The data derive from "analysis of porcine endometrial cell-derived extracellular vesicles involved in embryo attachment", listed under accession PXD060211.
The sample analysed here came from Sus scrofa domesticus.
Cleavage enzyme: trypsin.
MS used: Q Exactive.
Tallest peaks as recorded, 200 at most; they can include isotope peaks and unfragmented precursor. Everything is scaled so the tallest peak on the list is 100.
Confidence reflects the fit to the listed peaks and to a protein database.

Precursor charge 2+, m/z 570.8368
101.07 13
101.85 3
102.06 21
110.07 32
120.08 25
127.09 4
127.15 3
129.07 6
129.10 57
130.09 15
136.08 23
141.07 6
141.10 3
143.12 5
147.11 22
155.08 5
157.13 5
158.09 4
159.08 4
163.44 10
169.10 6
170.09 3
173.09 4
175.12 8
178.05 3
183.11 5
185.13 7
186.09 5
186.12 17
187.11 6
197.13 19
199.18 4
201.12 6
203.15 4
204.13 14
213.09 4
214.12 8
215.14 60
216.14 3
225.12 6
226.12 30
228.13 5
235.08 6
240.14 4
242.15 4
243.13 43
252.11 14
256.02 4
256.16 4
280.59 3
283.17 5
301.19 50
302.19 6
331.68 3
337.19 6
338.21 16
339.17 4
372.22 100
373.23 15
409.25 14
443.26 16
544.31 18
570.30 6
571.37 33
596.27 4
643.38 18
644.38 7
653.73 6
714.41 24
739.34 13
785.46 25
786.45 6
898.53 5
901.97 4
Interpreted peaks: y1 = 147.11 | y3 = 372.22 | y4 = 443.26 | y5 = 544.31 | y6 = 643.38 | y7 = 714.41 | y8 = 785.46 | y9 = 898.53 | b2 = 243.13 | y1-H2O = 129.10 | y1-NH3 = 130.09 | b2-H2O = 225.12 | b3-H2O = 338.21 | b4-H2O = 409.25 | a1 = 102.06 | a2 = 215.14 | internal AP-CO = 141.10 | internal TA-H2O = 155.08 | internal LA-CO = 157.13 | internal AP = 169.10 | internal TA = 173.09 | internal VT-H2O = 183.11 | internal LA = 185.13 | internal VT = 201.12 | internal PQ = 226.12 | internal AAV = 242.15 | internal LAA = 256.16 | Q immonium = 101.07 | a2 13C = 216.14 | y3 13C = 373.23 | y6 13C = 644.38 | y8 13C = 786.45
Leading candidate: ELLAAVTAPQK (prob. 0.99)
Modifications: none; Chemical formula: C51H89N13O16; Share of listed intensity explained: 59%; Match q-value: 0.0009; Stretches of unproven order: E1-L2, P9-Q10